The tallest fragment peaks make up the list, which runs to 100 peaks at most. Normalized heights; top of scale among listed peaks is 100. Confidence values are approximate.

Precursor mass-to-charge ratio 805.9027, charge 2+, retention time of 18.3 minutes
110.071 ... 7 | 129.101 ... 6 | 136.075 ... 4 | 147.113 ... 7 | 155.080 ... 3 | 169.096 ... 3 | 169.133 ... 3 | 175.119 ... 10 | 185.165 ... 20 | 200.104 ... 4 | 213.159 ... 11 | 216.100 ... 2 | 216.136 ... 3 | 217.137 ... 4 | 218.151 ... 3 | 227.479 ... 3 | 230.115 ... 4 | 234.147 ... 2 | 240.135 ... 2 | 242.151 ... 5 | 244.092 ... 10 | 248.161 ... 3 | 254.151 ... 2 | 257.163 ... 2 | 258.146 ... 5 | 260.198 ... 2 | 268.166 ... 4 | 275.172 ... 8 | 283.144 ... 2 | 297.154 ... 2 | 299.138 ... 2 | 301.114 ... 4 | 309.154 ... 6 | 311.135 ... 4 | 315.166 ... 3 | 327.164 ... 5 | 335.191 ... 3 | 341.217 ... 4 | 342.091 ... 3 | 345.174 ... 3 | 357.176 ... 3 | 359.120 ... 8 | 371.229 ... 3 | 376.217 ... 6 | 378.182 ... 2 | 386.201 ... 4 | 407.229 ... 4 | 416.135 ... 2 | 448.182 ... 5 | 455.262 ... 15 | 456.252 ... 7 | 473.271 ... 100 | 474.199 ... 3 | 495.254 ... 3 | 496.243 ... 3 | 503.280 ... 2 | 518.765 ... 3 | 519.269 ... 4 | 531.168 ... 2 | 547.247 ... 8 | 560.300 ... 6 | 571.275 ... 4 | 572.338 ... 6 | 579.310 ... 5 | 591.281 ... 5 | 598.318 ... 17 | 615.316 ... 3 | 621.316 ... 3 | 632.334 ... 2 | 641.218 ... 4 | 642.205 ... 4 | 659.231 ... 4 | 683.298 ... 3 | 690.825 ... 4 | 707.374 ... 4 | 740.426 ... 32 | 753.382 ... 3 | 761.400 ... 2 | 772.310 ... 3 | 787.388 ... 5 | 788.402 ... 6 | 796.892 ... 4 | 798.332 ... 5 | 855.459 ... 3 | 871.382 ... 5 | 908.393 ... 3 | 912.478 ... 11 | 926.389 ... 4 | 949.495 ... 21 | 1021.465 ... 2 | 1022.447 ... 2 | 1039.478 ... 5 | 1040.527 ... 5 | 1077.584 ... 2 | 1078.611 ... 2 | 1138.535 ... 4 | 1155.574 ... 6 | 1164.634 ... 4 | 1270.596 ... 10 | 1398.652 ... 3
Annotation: 147.113 -> y1; 275.172 -> y2; 376.217 -> y3; 473.271 -> y4; 572.338 -> y5; 740.426 -> y7; 855.459 -> y8; 912.478 -> y9; 1040.527 -> y10; 1155.574 -> y11; 1270.596 -> y12; 1398.652 -> y13; 213.159 -> b2; 341.217 -> b3; 456.252 -> b4; 571.275 -> b5; 871.382 -> b8; 1039.478 -> b10; 1138.535 -> b11; 129.101 -> y1-H2O; 258.146 -> y2-NH3; 455.262 -> y4-H2O; 690.825 -> y13-H2O++; 1021.465 -> b10-H2O; 1022.447 -> b10-NH3; 185.165 -> a2; 796.892 -> prec-H2O++; 169.096 -> internal-PA; 216.100 -> internal-QD-CO; 230.115 -> internal-TQ; 242.151 -> internal-LQ; 244.092 -> internal-QD; 268.166 -> internal-PAV; 301.114 -> internal-DQG; 309.154 -> internal-PTQ-H2O; 327.164 -> internal-PTQ; 357.176 -> internal-LQD; 359.120 -> internal-QDD
Interpretation: VLQDDQGDPAVPTQK [0.99]
Mods: none; Calculated mass: 1609.7948 Da; Explained intensity: 58%; Cleavages seen: 12 of 14; Precursor neutral mass: 1609.791 Da; Order not shown by the fragments: V1-L2, P9-A10

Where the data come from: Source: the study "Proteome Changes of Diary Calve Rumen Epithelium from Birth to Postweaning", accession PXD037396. In terms of species, the sample is from Bos taurus. The proteins underwent trypsin digestion. These are HCD spectra acquired on Q Exactive HF.